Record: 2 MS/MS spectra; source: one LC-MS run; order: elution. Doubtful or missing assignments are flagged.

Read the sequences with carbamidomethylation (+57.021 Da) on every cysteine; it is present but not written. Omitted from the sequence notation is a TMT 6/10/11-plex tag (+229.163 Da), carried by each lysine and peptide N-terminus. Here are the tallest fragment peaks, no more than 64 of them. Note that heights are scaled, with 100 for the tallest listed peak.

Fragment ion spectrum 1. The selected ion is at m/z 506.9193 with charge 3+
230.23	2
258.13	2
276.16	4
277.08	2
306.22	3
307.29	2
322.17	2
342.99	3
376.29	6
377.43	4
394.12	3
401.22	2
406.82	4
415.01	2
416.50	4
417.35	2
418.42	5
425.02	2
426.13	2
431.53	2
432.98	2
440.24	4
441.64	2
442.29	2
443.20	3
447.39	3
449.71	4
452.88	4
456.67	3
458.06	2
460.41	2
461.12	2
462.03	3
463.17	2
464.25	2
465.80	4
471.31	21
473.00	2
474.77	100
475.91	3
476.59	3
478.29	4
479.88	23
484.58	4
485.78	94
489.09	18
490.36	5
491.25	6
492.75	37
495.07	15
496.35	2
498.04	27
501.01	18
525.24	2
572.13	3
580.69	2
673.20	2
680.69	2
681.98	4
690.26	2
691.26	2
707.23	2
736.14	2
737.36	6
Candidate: no confident match

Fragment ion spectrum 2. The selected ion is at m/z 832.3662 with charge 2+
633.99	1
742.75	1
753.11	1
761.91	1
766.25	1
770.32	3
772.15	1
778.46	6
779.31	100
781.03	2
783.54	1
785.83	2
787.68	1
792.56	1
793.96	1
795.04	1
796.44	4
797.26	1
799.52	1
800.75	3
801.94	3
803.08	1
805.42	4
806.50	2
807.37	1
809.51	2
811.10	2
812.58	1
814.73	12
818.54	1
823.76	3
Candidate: none found

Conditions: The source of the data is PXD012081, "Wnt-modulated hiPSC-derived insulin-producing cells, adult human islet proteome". Sample: Homo sapiens. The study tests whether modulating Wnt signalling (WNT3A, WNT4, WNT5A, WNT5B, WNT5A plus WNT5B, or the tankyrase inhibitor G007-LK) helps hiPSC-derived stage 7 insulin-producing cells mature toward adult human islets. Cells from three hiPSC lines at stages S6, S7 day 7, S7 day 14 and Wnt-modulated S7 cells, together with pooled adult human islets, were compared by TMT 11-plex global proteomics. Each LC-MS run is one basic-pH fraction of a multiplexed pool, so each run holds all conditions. Sample details: run type: fraction series; material: hiPSC-derived pancreatic endocrine cells and adult pancreatic islets (mixed in TMT pool); extract: basic pH reversed-phase peptide fraction. The proteins were cleaved with trypsin. Tandem mass spectra were obtained on Orbitrap Fusion by means of CID fragmentation. Fragments were measured at unit resolution, so match them within 0.5 m/z.